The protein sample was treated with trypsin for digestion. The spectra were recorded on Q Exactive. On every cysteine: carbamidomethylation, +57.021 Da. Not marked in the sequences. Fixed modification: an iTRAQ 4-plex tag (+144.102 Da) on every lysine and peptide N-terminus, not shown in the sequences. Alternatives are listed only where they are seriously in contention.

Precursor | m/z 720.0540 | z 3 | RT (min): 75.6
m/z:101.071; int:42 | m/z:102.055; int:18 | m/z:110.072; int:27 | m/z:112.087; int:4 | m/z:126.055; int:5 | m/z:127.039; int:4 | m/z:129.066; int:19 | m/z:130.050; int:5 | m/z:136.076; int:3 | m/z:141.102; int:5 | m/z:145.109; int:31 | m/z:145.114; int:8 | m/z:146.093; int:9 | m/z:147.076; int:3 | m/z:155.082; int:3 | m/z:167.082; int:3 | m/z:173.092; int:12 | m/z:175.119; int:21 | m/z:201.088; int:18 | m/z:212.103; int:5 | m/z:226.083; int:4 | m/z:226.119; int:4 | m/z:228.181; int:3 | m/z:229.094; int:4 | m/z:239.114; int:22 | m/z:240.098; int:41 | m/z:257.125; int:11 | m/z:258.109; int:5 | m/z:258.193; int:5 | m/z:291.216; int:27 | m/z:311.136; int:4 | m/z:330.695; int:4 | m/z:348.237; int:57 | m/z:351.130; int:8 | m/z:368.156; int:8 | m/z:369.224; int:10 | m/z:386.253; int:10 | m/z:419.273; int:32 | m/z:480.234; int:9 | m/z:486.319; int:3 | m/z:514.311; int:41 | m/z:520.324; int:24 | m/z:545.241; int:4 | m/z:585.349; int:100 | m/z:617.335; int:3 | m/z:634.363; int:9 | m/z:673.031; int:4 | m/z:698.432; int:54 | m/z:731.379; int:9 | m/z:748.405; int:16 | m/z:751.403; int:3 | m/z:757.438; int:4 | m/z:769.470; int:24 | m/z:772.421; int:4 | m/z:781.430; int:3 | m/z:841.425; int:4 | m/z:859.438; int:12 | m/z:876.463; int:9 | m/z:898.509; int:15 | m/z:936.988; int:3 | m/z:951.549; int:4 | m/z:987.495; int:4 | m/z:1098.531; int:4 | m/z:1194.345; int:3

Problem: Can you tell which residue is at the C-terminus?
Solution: K = lysine.

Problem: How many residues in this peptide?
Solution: It contains 17 residues.

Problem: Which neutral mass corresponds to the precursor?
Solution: 2157.140 Da, from (m/z − 1.00728) × 3.

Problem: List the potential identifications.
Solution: LQQALAEQQQQNNTAGK, probability 99%

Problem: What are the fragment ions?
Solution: b4 at 585.349, y2 at 348.237, b5 at 698.432, imm. Q at 101.071, b3 at 514.311, int(EQ-H2O) at 240.098, y3 at 419.273, cleaved tag at 145.109, y1 at 291.216, y4 at 520.324, b6 at 769.470, int(AG) at 129.066, imm. E at 102.055, int(AE) at 201.088, y6 at 748.405, b7 at 898.509, int(TA) at 173.092, y7-NH3 at 859.438, int(QQ) at 257.125, b2-NH3 at 369.224, b2 at 386.253, y5 at 634.363, y7 at 876.463, y6-NH3 at 731.379, b1 at 258.193, int(EQ) at 258.109, int(NN) at 229.094, y8-NH3 at 987.495, y5-NH3 at 617.335, a3 at 486.319, int(TA-H2O) at 155.082